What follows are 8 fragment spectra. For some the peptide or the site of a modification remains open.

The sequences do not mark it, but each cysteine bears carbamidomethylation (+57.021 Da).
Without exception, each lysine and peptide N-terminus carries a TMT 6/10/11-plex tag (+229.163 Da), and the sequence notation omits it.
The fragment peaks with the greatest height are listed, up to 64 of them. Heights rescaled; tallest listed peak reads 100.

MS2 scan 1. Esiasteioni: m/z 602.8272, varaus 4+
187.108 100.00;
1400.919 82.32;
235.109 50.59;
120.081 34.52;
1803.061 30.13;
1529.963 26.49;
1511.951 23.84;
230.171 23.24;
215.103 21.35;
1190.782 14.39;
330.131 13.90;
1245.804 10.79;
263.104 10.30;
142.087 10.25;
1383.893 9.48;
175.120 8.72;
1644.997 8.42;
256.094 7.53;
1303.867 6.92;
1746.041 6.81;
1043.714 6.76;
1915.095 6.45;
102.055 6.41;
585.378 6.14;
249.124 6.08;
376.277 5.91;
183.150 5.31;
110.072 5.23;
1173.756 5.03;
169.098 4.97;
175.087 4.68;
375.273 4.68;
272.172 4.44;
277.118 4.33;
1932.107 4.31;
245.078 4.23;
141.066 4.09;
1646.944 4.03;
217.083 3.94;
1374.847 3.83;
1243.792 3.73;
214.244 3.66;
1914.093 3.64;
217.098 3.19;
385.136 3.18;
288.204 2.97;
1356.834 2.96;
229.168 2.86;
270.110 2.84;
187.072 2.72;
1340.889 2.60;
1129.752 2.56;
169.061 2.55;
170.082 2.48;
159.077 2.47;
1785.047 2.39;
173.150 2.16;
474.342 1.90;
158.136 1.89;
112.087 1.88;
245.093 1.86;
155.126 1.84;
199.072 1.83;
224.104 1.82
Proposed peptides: none found
Measured neutral mass: 2407.280 Da

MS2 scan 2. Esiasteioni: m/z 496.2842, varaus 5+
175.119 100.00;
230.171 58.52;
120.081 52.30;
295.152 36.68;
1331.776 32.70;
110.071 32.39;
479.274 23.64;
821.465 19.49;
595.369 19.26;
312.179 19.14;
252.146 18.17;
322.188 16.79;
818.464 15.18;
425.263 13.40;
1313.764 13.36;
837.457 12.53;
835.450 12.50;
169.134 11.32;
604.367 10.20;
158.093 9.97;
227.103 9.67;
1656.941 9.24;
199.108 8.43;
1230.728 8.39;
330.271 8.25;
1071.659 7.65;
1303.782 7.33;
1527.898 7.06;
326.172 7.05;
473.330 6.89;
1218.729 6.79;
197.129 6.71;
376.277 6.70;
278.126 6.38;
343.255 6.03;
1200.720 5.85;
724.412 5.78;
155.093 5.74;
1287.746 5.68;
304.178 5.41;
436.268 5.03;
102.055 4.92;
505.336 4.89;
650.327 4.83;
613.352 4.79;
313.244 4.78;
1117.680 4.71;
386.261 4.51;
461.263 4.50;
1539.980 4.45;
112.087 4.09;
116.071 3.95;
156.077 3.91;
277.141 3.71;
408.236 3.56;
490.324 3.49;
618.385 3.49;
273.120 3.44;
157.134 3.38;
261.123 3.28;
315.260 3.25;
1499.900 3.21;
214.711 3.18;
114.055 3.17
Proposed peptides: unknown
Measured neutral mass: 2476.385 Da

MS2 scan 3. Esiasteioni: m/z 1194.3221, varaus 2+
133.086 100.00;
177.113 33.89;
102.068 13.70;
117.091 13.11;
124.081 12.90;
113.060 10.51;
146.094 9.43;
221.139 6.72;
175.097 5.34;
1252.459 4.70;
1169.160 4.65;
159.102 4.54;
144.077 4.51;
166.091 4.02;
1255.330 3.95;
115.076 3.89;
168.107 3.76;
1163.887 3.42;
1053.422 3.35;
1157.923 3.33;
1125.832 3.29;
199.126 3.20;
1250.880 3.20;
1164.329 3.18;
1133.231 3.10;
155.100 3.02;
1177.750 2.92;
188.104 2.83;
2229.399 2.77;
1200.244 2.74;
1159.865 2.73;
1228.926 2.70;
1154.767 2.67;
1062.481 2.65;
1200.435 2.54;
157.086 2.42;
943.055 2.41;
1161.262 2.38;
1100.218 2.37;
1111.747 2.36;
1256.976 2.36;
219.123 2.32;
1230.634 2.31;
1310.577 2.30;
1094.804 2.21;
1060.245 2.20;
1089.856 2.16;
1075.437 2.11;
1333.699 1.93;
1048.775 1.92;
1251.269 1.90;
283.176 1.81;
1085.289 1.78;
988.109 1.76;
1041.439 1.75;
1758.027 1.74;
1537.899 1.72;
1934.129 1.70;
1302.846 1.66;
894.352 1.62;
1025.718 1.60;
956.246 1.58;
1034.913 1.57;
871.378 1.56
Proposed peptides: no peptide assigned
Measured neutral mass: 2386.630 Da

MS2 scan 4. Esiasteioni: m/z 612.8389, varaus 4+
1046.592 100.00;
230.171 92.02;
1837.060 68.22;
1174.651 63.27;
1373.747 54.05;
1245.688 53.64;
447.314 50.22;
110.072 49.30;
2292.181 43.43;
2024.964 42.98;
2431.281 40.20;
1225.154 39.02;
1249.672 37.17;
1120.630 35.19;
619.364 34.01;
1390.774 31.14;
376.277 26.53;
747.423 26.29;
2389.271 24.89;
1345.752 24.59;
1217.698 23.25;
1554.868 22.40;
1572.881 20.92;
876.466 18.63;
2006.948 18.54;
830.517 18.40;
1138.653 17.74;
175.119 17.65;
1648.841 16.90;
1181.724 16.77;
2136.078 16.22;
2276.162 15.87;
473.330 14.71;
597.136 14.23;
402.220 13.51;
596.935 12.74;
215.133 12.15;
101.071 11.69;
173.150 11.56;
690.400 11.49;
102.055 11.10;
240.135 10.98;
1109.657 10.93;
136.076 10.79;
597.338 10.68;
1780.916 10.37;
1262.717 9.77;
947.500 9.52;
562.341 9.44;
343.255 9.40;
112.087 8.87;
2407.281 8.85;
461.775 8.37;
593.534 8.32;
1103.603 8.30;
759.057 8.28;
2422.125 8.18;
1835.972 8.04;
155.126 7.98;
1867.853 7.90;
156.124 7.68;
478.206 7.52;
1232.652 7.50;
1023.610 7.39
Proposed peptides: no reliable match
Measured neutral mass: 2447.326 Da

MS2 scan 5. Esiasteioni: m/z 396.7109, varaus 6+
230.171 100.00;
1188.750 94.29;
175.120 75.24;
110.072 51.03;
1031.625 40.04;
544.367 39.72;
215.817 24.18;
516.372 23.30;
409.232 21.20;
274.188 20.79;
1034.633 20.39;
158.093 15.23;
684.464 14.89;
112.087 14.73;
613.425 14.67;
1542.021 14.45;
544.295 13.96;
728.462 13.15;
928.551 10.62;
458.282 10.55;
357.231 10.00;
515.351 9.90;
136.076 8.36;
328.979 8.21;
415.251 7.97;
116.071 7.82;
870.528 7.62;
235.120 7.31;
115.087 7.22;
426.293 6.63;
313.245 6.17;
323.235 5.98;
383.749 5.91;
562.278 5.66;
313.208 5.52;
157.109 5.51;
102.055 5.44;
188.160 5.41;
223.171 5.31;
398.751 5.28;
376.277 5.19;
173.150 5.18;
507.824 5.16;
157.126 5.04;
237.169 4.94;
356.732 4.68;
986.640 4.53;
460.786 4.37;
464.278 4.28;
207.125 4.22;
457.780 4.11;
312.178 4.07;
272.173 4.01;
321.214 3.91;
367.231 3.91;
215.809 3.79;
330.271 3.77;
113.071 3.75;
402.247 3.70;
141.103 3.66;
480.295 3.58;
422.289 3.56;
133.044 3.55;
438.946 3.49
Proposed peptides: not identified
Measured neutral mass: 2374.222 Da

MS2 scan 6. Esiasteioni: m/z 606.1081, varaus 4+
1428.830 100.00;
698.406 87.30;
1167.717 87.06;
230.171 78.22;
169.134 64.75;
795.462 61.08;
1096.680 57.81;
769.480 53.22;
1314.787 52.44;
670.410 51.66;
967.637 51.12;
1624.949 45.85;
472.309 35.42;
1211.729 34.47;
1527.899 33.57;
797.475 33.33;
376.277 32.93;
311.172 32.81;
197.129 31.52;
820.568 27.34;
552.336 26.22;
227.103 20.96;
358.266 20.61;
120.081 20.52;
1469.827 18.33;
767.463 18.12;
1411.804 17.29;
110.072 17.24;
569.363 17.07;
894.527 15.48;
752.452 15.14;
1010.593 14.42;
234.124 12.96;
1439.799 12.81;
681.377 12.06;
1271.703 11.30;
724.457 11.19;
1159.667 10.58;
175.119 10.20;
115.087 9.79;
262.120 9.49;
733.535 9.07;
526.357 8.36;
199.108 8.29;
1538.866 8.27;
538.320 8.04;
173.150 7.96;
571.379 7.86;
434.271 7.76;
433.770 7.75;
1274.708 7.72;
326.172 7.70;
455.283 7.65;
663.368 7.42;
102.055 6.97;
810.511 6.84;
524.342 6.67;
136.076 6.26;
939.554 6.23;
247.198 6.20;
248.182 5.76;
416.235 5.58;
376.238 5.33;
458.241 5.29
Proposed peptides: not identified
Measured neutral mass: 2420.403 Da

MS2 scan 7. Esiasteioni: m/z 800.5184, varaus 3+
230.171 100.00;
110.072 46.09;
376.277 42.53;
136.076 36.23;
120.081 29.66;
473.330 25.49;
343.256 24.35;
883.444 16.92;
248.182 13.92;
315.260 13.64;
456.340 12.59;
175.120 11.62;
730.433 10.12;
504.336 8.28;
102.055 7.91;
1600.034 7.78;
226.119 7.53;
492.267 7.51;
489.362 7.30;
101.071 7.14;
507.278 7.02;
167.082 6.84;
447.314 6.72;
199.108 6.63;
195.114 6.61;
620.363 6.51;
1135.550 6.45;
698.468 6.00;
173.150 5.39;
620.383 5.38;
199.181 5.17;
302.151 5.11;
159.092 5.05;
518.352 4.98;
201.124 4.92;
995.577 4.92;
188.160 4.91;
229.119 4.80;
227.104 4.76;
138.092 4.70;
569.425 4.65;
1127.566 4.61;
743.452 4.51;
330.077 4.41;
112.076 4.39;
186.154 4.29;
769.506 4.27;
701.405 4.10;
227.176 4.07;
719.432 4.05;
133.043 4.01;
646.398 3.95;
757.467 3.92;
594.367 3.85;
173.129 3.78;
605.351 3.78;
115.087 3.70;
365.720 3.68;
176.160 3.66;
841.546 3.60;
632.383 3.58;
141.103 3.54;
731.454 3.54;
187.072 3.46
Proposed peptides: no reliable match
Measured neutral mass: 2398.533 Da

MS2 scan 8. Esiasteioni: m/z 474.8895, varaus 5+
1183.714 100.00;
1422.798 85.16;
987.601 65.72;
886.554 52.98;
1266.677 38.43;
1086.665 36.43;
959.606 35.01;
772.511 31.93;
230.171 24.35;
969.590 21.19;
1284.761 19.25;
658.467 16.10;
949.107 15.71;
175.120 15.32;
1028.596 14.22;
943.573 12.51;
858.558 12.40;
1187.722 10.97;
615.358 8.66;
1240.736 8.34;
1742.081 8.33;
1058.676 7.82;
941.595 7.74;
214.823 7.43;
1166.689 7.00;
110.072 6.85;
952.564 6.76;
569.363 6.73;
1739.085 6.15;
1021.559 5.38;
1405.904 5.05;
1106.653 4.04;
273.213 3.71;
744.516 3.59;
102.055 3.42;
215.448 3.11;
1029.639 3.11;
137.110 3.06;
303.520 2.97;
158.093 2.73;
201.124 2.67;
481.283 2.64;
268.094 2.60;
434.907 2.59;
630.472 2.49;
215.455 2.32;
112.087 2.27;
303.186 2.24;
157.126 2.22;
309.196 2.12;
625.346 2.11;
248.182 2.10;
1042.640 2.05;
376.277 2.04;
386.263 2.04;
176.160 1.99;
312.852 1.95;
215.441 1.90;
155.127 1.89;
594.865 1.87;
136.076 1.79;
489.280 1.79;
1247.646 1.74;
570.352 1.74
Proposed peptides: none found
Measured neutral mass: 2369.411 Da

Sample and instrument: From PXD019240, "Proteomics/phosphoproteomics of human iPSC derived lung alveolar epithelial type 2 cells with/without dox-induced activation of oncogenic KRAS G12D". The sample under study is from Homo sapiens. The proteins underwent trypsin digestion. The experiment used Q Exactive HF-X as its mass spectrometer. Peaks come from MaxQuant's processed lists, in which most multiply charged fragments are given as 1+.